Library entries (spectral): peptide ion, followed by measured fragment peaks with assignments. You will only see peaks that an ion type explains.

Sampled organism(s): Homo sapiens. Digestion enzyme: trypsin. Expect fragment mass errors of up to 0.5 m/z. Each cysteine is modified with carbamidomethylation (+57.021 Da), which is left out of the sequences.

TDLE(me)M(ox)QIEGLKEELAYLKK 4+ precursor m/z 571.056
- 217.1: 51 b2
- 330.3: 33 b3
- 551.2: 46 y4
- 603.7: 159 y15^3
- 622.3: 29 y5
- 651.6: 185 y16^3
- 689.4: 999 y17^3
- 711.1: 228 y12^2
- 727.4: 142 y18^3
- 843.3: 26 b7-H2O
- 905.2: 69 y15^2
Probability: 0.85